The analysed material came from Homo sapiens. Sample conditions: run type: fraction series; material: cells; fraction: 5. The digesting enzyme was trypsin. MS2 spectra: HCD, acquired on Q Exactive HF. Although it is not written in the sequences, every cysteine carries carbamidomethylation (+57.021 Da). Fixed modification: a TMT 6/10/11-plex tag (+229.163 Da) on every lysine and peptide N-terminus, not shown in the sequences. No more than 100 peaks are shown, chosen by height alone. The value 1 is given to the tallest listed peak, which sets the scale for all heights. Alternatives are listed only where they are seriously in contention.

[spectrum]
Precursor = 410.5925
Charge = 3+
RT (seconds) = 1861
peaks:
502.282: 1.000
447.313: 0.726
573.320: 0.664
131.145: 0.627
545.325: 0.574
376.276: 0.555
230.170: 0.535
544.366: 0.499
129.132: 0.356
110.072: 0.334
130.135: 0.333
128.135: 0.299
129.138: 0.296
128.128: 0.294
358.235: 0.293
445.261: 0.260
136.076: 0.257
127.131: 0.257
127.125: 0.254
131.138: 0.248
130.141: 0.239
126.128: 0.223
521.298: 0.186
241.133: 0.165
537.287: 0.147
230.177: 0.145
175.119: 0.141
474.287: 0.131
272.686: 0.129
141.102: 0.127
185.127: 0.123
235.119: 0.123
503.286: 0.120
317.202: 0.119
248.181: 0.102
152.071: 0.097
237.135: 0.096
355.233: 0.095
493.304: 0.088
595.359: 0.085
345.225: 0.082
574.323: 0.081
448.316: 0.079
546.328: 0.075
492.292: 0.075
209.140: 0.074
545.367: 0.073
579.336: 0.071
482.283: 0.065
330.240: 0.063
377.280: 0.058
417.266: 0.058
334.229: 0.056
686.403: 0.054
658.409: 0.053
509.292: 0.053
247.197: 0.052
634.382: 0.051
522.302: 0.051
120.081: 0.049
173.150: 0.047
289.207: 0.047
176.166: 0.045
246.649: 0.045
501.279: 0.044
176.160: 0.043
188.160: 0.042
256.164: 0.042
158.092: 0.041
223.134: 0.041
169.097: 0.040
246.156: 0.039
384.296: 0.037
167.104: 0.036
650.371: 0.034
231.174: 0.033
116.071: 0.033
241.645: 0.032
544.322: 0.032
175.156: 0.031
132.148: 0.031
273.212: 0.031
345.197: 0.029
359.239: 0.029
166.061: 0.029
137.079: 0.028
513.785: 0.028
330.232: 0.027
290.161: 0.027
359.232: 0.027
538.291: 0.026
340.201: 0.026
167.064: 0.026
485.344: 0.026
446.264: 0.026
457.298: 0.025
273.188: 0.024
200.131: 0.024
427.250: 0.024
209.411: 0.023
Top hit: SQGALPAK
Reliability: 99%
Competing matches: none in contention
Mods: only the fixed ones | Chemical formula: C49[13C]8H98N12[15N]2O15 | Calculated mass: 1228.7545 Da | Error: +0.9 ppm | Bond coverage: 7 of 7 | Protein match: Unconventional myosin-VIIb (MYO7B, Q6PIF6) | Position in protein: 893-900 | Taxon: Homo sapiens | Precursor neutral mass: 1228.756 Da | Residues whose order the peaks leave open: none
Peak assignments: 376.276 = y1, 447.313 = y2, 544.366 = y3, 272.686 = y3(2+), 317.202 = b1, 445.261 = b2, 502.282 = b3, 573.320 = b4, 686.403 = b5, 427.250 = b2-H2O, 289.207 = a1, 417.266 = a2, 474.287 = a3, 545.325 = a4, 658.409 = a5, 141.102 = PA-CO internal, 169.097 = PA internal, 185.127 = AL internal, 230.170 = tag ion, 126.128 = reporter ion, 127.125 = reporter ion, 127.131 = reporter ion, 128.128 = reporter ion, 128.135 = reporter ion, 129.132 = reporter ion, 129.138 = reporter ion, 130.135 = reporter ion, 130.141 = reporter ion, 131.138 = reporter ion, 131.145 = reporter ion, 132.148 = reporter ion iso1, 231.174 = tag ion iso1, 273.188 = y3(2+) iso1, 377.280 = y1 iso1, 446.264 = b2 iso1, 448.316 = y2 iso1, 503.286 = b3 iso1, 545.367 = y3 iso1, 546.328 = a4 iso1, 574.323 = b4 iso1